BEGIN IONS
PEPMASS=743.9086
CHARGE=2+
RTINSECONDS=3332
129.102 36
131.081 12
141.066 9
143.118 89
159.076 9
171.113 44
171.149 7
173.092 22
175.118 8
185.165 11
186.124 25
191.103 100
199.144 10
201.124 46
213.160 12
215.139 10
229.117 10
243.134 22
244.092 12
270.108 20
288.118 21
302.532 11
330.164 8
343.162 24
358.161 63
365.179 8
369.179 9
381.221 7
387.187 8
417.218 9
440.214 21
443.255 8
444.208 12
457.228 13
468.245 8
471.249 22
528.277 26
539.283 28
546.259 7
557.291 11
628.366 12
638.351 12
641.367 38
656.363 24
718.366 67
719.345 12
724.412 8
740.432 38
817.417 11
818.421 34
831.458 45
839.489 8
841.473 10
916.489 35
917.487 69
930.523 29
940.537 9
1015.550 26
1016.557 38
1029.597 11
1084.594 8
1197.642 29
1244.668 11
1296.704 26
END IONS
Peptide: GIGTEVVLGKNEVTA
ID confidence: 99%
Alternative assignments: none found
Formula: C64H111N17O23; Precursor error: -0.8 ppm; Neutral mass: 1485.803 Da; Stretches of unproven order: G1-I2, G3-E5, G9-E12, T14-A15
Peak assignments:
  191.103 y_2+
  143.118 a_2+
  718.366 y_7+
  831.458 y_8+
  171.113 b_2+
  930.523 y_9+
  1197.642 b_12+
  539.283 b_6-H2O+
  1296.704 b_13+
  656.363 b_7+
  343.162 internal NEV
  173.092 y_2-H2O+
  288.118 internal GTE
  440.214 b_5-H2O+
  270.108 internal GTE-H2O
  638.351 b_7-H2O+
  628.366 a_7+
  444.208 internal NEVT
  557.291 b_6+
  1029.597 y_10+
  387.187 internal GTEV
  330.164 internal TEV
Likely co-fragmented peptide: IEDIVVVTAEGGQR (2+), giving y_1+ 175.118, b_2+ 243.134, b_3+ 358.161, y_4+ 417.218, y_5+ 546.259, y_8+ 817.417, y_9+ 916.489, b_9+ 940.537, y_10+ 1015.550

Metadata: Sample organism: Microbacterium sp. Experimental condition: strain: HG3. Protease used: trypsin. Tandem mass spectra were obtained on Q Exactive HF.